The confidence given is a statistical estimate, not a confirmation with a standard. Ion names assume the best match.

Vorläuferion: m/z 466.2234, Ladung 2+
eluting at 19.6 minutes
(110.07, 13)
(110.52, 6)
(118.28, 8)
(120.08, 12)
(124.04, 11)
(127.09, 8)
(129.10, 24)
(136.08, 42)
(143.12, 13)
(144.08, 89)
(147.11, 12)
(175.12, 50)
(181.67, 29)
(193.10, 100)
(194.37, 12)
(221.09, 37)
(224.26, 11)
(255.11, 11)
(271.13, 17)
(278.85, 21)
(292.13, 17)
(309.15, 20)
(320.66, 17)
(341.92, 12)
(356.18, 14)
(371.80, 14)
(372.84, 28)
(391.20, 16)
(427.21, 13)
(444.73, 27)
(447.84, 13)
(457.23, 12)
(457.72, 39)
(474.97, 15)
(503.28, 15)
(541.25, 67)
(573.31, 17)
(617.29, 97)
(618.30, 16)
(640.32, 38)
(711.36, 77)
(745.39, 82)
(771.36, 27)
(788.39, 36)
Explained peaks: 175.12 -> y1 +R, 427.21 -> y3 +HD, 541.25 -> y4 +N, 271.13 -> y4^2+, 640.32 -> y5 +V, 320.66 -> y5^2+, 711.36 -> y6 +A, 356.18 -> y6^2+, 221.09 -> b2 +GY, 292.13 -> b3 +A, 391.20 -> b4 +V, 193.10 -> a2, 110.07 -> immonium H, 136.08 -> immonium Y
Matches: {"GYAVNHDR": "99%"}
Chemical formula: C39H58N14O13
Share of listed intensity explained: 41%
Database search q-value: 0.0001
From protein: Probable zinc metalloprotease Zmp1 (zmp1, I6X8R2)

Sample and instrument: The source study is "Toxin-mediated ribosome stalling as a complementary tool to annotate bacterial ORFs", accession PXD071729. The material is from Mycobacterium tuberculosis H37Rv. enzyme=trypsin. The instrument was Orbitrap Eclipse.